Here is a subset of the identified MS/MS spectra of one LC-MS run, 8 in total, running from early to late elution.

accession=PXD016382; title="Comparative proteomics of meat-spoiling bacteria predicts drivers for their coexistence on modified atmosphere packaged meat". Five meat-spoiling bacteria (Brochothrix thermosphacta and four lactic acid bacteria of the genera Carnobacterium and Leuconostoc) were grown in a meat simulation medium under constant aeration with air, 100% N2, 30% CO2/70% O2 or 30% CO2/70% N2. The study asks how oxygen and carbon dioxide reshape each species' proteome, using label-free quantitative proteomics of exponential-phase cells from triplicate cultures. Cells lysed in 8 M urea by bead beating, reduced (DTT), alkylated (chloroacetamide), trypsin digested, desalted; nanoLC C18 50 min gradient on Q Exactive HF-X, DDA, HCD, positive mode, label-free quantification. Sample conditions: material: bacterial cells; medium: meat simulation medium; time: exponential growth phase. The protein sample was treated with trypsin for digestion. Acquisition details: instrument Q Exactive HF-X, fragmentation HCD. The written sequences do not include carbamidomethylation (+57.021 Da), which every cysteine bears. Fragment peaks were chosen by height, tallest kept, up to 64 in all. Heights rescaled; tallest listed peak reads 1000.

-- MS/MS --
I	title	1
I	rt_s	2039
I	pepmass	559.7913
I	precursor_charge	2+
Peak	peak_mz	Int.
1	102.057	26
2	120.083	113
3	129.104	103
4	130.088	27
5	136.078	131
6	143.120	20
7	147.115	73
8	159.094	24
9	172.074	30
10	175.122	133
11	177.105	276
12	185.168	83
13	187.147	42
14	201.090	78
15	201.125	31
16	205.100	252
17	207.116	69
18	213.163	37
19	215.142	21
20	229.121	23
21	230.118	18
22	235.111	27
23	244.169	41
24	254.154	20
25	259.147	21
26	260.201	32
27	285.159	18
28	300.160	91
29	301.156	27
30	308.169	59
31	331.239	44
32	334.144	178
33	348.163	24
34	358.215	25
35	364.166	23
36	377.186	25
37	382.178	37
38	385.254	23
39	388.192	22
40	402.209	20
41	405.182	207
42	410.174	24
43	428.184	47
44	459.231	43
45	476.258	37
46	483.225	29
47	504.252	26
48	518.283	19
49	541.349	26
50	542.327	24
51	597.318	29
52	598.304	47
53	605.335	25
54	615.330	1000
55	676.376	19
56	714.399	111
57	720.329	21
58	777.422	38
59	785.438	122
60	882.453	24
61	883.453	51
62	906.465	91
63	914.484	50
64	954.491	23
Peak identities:
175.122 → y1 +R
615.330 → y5
308.169 → y5^2
714.399 → y6 +V
785.438 → y7 +A
914.484 → y8 +E
205.100 → b2 +GF
334.144 → b3 +E
405.182 → b4 +A
504.252 → b5 +V
597.318 → y5-H2O
598.304 → y5-NH3
177.105 → a2
377.186 → a4
476.258 → a5
201.090 → int EA
230.118 → int TQ
300.160 → int EAV
348.163 → int FEA
102.057 → E immonium
120.083 → F immonium
Best match: GFEAVPTQNR (confidence 0.99)
Taxon: Brochothrix thermosphacta

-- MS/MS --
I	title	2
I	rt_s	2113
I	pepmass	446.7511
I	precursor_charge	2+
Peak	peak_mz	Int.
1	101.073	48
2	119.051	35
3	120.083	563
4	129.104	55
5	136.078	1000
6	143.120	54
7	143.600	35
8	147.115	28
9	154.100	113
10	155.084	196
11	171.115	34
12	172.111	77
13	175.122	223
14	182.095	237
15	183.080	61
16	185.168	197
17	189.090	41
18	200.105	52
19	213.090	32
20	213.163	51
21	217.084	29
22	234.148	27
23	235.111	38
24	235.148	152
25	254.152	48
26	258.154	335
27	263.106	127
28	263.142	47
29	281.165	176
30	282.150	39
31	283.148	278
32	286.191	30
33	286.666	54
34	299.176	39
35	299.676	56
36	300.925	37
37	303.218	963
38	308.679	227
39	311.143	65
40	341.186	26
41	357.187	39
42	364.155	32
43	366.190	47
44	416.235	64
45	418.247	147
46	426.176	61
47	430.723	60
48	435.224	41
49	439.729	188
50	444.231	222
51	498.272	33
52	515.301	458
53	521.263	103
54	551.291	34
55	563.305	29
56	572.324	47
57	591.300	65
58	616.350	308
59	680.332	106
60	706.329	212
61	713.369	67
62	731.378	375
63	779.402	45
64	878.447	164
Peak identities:
147.115 → y1 +K
551.291 → y4 +FQE
680.332 → y5 +E
779.402 → y6 +V
213.163 → b2 +LV
129.104 → y1-H2O
185.168 → a2
101.073 → Q immonium
120.083 → F immonium
Best match: LVEFQEK (confidence 0.90)
Taxon: Brochothrix thermosphacta

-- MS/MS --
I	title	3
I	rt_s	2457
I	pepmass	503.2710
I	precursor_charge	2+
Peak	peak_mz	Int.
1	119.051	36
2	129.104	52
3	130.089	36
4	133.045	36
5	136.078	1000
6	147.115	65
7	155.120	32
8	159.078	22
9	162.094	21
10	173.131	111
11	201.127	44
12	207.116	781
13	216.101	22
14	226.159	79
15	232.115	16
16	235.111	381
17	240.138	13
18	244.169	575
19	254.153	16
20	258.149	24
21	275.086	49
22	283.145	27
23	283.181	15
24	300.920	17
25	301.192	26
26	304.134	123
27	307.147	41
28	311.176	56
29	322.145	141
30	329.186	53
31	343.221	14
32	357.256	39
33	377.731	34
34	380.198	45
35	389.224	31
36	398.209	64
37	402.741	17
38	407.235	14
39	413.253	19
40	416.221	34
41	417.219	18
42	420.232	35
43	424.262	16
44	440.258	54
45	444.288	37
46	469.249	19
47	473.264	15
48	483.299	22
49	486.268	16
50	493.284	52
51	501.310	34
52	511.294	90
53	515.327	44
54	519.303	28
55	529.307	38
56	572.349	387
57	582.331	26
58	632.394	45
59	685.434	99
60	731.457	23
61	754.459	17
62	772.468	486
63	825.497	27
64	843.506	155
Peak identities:
147.115 → y1 +K
307.147 → y2 +C
420.232 → y3 +L
519.303 → y4 +V
632.394 → y5 +I
731.457 → y6 +V
275.086 → b3 +GGC
129.104 → y1-H2O
130.089 → y1-NH3
133.045 → C(cam) immonium
Best match: GGCVIVLCK (confidence 0.90)
Probably mixed in: YASLGASIPK, charge 2, m/z 503.79; its peaks: b2 235.111, y2 244.169, b3 322.145, y3 357.256, y4 444.288, y5 515.327, y6 572.349, y7 685.434, y8 772.468, y9 843.506

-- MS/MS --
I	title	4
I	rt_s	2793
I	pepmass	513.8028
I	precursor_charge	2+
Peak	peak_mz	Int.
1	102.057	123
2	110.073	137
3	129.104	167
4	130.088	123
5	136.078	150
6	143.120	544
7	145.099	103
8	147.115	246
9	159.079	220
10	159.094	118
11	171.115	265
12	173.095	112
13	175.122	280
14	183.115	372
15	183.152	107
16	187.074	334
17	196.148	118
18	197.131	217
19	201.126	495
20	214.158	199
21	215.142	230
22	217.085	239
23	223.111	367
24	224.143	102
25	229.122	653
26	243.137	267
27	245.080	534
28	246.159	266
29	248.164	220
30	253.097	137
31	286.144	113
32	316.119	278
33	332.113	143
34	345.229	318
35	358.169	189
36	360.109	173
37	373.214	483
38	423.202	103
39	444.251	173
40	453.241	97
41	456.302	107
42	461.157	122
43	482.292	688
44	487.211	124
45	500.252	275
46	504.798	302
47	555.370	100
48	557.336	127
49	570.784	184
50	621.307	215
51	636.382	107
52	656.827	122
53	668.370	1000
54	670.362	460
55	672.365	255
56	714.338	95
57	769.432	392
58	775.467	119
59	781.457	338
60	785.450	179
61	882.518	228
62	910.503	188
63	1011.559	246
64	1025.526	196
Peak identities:
147.115 → y1 +K
373.214 → y3 +PE
444.251 → y4 +A
557.336 → y5 +L
672.365 → y6 +D
785.450 → y7 +L
129.104 → y1-H2O
130.088 → y1-NH3
224.143 → b2-H2O
453.241 → b4-NH3
636.382 → b6-H2O
214.158 → a2
504.798 → parent-H2O^2
102.057 → E immonium
Best match: QLLDLAPEK (confidence 0.99)
Taxon: Brochothrix thermosphacta
Probably mixed in: VADEIEIVGIHDTK, charge 3, m/z 513.61; its peaks: b2 171.115, y2 248.164, b3 286.144, y4 500.252, y6 670.362, y7 769.432, y8 882.518, y9 1011.559

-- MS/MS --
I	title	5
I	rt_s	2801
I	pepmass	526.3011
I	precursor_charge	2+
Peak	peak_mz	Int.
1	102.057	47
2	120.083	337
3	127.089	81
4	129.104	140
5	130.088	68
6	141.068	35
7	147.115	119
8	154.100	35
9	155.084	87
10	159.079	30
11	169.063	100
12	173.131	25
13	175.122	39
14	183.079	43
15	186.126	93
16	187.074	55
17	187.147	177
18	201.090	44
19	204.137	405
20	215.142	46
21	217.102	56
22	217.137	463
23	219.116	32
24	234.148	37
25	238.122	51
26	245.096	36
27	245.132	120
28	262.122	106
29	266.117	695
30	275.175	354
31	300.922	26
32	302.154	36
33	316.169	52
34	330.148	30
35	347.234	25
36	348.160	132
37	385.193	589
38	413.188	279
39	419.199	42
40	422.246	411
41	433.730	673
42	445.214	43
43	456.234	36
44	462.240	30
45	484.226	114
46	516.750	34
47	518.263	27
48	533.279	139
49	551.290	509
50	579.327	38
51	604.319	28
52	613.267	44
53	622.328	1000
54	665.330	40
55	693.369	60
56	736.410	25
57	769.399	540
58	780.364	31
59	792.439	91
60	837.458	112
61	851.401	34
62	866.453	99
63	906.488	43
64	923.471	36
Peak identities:
175.122 → y1 +R
736.410 → y6
837.458 → y7 +T
215.142 → b2 +TI
187.147 → a2
Best match: TITIYDVAR (confidence 0.90)

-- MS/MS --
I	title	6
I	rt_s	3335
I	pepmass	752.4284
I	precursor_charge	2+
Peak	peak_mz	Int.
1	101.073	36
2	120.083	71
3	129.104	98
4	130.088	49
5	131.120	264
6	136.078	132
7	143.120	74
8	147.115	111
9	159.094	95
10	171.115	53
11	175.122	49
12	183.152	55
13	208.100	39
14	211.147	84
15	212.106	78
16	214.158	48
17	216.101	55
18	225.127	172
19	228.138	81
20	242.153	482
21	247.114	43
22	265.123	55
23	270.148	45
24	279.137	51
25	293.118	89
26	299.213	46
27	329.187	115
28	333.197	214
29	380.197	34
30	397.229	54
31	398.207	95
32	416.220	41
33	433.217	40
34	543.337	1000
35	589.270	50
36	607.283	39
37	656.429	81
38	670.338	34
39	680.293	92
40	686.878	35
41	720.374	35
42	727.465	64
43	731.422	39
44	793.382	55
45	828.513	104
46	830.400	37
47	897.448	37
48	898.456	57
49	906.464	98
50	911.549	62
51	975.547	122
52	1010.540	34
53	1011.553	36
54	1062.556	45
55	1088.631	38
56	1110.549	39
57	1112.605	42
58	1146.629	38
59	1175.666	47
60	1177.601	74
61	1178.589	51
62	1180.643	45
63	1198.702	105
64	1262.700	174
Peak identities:
147.115 → y1 +K
333.197 → y2 +W
543.337 → y4 +PL
656.429 → y5 +I
727.465 → y6 +A
828.513 → y7 +T
975.547 → y8 +M(ox)
1088.631 → y9 +I
1175.666 → y10 +S
1262.700 → y11 +S
242.153 → b2 +IQ
329.187 → b3 +S
416.220 → b4 +S
129.104 → y1-H2O
130.088 → y1-NH3
911.549 → y8-CH4SO
1198.702 → y11-CH4SO
686.878 → y12-H2O^2
225.127 → b2-NH3
398.207 → b4-H2O
214.158 → a2
183.152 → int IP-CO
211.147 → int IP
216.101 → int QS
397.229 → int PLW
433.217 → int IM(ox)TA
101.073 → Q immonium
159.094 → W immonium
Best match: IQSSIM(ox)TAIPLWK (confidence 0.99)
Taxon: Brochothrix thermosphacta

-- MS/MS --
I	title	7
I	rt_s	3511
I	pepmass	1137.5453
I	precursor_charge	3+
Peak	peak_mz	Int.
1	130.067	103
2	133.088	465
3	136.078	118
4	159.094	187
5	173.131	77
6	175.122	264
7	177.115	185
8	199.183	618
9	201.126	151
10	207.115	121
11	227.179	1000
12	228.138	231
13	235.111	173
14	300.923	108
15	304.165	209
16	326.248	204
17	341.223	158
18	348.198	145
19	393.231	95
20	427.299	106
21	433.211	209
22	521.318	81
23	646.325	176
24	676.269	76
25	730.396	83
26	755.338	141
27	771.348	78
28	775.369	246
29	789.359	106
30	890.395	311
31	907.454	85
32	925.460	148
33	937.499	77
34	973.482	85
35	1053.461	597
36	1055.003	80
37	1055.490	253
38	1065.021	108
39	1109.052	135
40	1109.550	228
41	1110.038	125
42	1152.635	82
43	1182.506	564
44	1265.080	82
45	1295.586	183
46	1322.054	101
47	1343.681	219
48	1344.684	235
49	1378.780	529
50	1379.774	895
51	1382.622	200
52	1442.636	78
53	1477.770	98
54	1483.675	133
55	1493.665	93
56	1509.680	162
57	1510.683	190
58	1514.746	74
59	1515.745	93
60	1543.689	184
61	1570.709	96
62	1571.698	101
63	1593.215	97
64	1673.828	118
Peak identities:
175.122 → y1 +R
304.165 → y2 +E
433.211 → y3 +E
646.325 → y5 +NV
775.369 → y6 +E
890.395 → y7 +D
1053.461 → y8 +Y
1182.506 → y9 +E
1295.586 → y10 +L
1382.622 → y11 +S
1483.675 → y12 +T
1570.709 → y13 +S
227.179 → b2 +LL
326.248 → b3 +V
427.299 → b4 +T
199.183 → a2
173.131 → int VT-CO
201.126 → int VT
136.078 → Y immonium
159.094 → W immonium
Best match: LLVTTQLDM(ox)LEHEDWSTSLEYDENVEER (confidence 0.99)

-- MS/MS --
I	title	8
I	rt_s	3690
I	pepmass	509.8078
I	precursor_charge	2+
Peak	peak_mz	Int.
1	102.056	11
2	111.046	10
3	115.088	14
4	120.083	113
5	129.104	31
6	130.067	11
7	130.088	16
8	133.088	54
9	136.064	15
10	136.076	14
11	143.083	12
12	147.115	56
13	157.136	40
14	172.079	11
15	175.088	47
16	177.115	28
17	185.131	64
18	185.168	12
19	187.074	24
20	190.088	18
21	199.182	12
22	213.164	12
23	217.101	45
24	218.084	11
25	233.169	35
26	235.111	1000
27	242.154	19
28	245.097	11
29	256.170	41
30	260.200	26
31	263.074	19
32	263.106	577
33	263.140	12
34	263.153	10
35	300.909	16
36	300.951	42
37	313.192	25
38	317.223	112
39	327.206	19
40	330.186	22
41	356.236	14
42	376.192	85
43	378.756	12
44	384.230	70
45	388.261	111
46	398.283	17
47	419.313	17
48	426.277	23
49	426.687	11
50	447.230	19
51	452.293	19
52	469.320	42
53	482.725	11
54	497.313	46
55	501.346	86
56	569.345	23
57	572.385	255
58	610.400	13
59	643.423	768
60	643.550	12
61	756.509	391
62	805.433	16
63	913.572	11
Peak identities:
147.115 → y1 +K
260.200 → y2 +L
317.223 → y3 +G
388.261 → y4 +A
501.346 → y5 +L
572.385 → y6 +A
643.423 → y7 +A
756.509 → y8 +I
378.756 → y8^2
452.293 → y9^2 +F
263.106 → b2 +DF
376.192 → b3 +I
447.230 → b4 +A
129.104 → y1-H2O
130.088 → y1-NH3
245.097 → b2-H2O
235.111 → a2
115.088 → int AA-CO
143.083 → int AA
157.136 → int IA-CO
185.131 → int IA
242.154 → int LAG
256.170 → int IAA
313.192 → int ALAG
327.206 → int AALA
120.083 → F immonium
Best match: DFIAALAGLK (confidence 0.99)
Taxon: Brochothrix thermosphacta